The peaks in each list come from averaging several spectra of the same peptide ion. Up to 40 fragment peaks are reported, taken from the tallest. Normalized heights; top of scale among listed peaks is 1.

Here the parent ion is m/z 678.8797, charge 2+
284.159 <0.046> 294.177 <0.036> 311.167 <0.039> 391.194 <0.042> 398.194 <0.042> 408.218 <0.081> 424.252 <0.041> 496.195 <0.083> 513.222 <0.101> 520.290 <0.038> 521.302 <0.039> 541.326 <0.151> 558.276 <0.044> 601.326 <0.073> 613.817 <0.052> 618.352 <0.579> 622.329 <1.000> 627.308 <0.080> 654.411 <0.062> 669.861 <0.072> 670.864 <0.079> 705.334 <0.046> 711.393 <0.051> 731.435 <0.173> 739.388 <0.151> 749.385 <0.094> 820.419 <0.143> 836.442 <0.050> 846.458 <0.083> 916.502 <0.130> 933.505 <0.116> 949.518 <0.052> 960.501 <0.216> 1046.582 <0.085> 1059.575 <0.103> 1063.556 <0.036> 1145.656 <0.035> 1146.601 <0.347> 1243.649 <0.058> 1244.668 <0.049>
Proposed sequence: IPSVNDIPLNFK
Chance of being right: 0.99
Modifications: none
Formula: C63H101N15O18
Theoretical neutral mass: 1355.7449 Da
Bonds covered: 10 of 11
Fragment matches:
622.329,y11(2+)
618.352,y5
1146.601,y10
960.501,y8
731.435,y6
739.388,b7
1059.575,y9
513.222,int(PSVND)
846.458,y7
408.218,y3
601.326,y5-NH3
669.861,prec-H2O(2+)
1243.649,y11
949.518,b9
613.817,y11-NH3(2+)
711.393,a7
836.442,b8
1244.668,y11 iso1
284.159,int(PSV)
391.194,y3-NH3
398.194,int(PSVN)
521.302,y4
294.177,y2
1063.556,b10

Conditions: The sample was taken from Zea mays. Fragmentation technique: CID.